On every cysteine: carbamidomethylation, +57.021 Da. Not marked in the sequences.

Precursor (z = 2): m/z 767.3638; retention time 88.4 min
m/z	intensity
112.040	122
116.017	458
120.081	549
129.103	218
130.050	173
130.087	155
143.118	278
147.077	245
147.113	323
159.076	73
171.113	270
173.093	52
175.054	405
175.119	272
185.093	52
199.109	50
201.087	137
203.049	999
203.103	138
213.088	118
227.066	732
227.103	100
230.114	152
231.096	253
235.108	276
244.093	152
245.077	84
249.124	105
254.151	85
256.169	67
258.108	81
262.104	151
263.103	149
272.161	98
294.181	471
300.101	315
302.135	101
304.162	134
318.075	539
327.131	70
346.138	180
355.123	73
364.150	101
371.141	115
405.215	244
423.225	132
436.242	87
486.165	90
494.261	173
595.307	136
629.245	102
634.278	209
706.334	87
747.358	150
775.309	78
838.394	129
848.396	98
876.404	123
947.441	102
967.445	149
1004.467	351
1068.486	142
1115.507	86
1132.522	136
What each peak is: 175.119 y1+ +R; 304.162 y2+ +E; 634.278 y5+ +SNE; 747.358 y6+ +L; 876.404 y7+ +E; 947.441 y8+ +A; 1004.467 y9+ +G; 1132.522 y10+ +Q; 171.113 b2+ +AV; 272.161 b3+ +T; 1115.507 y10-NH3+; 254.151 b3-H2O+; 143.118 a2+
Leading candidate: AVTEQGAELSNEER with an M+1 precursor (prob. 0.90)
PTMs: none | Theoretical neutral mass: 1531.7114 Da | Cleavages seen: 10 of 13 | Order not fixed by the main ion series: A1-V2, S10-E12

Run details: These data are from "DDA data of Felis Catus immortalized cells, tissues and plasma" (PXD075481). The sample comes from Felis catus. Sample details: material: brain tissue; health: healthy. The protein sample was treated with trypsin for digestion. The measurements used Q Exactive HF as the mass spectrometer and HCD for fragmentation.